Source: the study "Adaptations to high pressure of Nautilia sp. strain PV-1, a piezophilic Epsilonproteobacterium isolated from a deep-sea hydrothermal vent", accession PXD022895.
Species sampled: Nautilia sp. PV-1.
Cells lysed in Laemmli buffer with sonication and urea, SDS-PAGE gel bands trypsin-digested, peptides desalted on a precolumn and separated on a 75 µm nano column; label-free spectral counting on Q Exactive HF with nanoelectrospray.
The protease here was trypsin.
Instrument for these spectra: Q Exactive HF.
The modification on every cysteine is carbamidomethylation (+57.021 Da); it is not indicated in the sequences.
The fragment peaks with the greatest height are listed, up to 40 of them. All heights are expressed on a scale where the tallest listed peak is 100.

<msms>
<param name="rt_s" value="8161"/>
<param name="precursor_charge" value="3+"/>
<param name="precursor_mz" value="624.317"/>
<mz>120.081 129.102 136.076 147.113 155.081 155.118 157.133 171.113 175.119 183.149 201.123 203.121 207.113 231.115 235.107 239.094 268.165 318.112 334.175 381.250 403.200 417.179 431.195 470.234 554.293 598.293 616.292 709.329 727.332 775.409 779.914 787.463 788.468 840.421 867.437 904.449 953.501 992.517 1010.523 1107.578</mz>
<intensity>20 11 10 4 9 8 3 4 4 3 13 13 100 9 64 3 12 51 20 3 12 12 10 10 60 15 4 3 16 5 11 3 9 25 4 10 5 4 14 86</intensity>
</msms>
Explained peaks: 147.113 -> y1 | 470.234 -> y4 | 598.293 -> y6 | 727.332 -> y7 | 840.421 -> y8 | 953.501 -> y9 | 1010.523 -> y10 | 1107.578 -> y11 | 554.293 -> y11(2+) | 235.107 -> b2 | 334.175 -> b3 | 129.102 -> y1-H2O | 709.329 -> y7-H2O | 992.517 -> y10-H2O | 207.113 -> a2 | 155.081 -> int PG | 171.113 -> int GI | 203.121 -> int VM-CO | 231.115 -> int VM | 268.165 -> int IPG | 318.112 -> int MAD | 381.250 -> int IPGI | 417.179 -> int VMAD | 431.195 -> int MADI | 120.081 -> immonium F
Likeliest peptide: SFVMADIPGIIEGAHEGK (99%)
PTMs: none
Elemental formula: C83H131N21O26S
Calculated monoisotopic mass: 1869.9295 Da
Matched intensity: 85%
Bonds covered: 10 of 17
Protein match: GTPase Obg (obg, B9L605)
Location: 207-224
Neutral mass: 1869.929 Da
Order not fixed by the main ion series: S1-F2, M4-I7, G13-A14, H15-G17